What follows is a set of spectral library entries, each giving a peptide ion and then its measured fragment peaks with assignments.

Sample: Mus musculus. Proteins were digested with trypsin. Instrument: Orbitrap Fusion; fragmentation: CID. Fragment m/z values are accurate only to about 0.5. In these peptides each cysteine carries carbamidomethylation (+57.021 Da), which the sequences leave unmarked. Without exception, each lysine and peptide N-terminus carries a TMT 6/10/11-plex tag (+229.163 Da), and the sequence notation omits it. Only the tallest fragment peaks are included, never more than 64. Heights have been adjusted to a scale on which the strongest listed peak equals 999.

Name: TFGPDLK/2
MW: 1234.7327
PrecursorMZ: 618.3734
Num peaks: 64
230.15 119
303.39 54 a1
331.33 159 b1
376.47 149 y1
413.79 47
458.39 123
459.43 201
460.42 160
461.48 89
473.44 254
474.53 112
478.36 66 b2
489.47 907 y2
492.36 72
527.06 73
533.29 49
535.50 143 b3
539.54 62
546.19 51
561.69 51
577.54 56
585.66 73
586.51 64
588.53 53
590.83 64
592.07 47
595.55 57
596.79 314
597.71 191
600.02 76
600.73 141
603.02 139
603.80 112
604.62 64
606.69 999
607.43 50
609.48 503 p-H2O^2
612.64 46
647.48 122
656.39 69
666.58 46
682.23 482
701.68 193 y4
729.85 100
733.61 54
739.34 68
747.58 691 b5
758.69 260 y5
776.63 128
777.55 248
778.55 136
782.92 46
784.07 58
785.57 56
789.70 45
905.72 285 y6
913.63 49
1006.71 146
1060.71 66
1077.76 181
1078.86 214
1079.78 61
1080.79 179
1081.84 92
Conf.: 98%

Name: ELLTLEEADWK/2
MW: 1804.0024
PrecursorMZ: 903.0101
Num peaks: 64
359.37 182 b1
376.36 87 y1
444.45 58 a2
472.44 169 b2
562.48 999 y2
585.53 258 b3
642.56 51
667.77 75 y9^2
677.41 102 y3
686.66 211 b4
701.35 92
702.43 66
703.28 68
748.54 159 y4
779.66 102
780.59 126
781.68 138 b5-H2O
799.60 199 b5
800.63 91 b5 13C
814.55 100
815.56 123
816.45 88
820.40 66
827.13 112
829.04 81
837.70 67
870.01 63
872.99 62
877.57 219 y5
878.49 135 y5 13C
881.33 87
884.04 51
885.47 289
886.75 152
890.60 99
894.14 175 p-H2O^2
928.71 170 b6
973.49 53
985.92 95
986.80 65
988.89 63
989.75 103
990.70 113
991.76 122
999.43 70
1006.62 224 y6
1048.20 57
1057.82 278 b7
1102.75 53 y7-NH3
1119.73 184 y7
1120.84 57 y7 13C
1128.74 149 b8
1220.73 482 y8
1221.51 74
1243.78 976 b9
1244.73 51 b9 13C
1333.80 113 y9
1401.90 65 a10
1429.97 53
1446.97 128 y10
1633.09 60
1647.08 120
1648.09 156
1650.06 145
Conf.: 99%